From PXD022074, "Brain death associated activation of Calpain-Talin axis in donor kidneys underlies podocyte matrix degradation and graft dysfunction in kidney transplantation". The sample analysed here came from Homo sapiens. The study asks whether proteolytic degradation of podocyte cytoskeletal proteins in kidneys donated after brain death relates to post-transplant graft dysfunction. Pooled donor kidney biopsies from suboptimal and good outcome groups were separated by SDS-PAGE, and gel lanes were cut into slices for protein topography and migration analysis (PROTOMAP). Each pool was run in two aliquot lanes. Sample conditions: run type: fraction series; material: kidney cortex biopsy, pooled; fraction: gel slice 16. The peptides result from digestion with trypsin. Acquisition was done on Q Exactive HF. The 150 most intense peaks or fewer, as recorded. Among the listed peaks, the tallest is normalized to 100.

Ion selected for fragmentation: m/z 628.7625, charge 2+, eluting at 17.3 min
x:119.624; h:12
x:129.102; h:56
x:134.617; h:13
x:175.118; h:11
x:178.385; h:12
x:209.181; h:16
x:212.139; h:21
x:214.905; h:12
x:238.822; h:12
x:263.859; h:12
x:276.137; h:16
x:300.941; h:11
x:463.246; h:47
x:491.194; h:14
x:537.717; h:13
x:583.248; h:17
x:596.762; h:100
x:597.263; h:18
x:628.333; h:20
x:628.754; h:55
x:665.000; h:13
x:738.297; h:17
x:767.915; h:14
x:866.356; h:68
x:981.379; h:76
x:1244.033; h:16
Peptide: M[Oxidation]KDQC[Carbamidomethyl]DKC[Carbamidomethyl]R
P(correct): 99%
Runners-up: none
Mods: oxidation on M1, carbamidomethylation on C5 and carbamidomethylation on C8
Precursor mass error: -0.3 ppm
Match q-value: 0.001
Protein's organism: Homo sapiens
Precursor neutral mass: 1255.510 Da
Order taken from the database: M1-K2, C5-D6, K7-C8
What each peak is: 175.118 y1, 212.139 b2-CH4SO, 276.137 b2, 463.246 y3, 491.194 y7 2+, 596.762 precursor-CH4SO 2+, 597.263 precursor-CH4SO 2+ iso1, 628.754 precursor 2+, 738.297 y5, 866.356 y6, 981.379 y7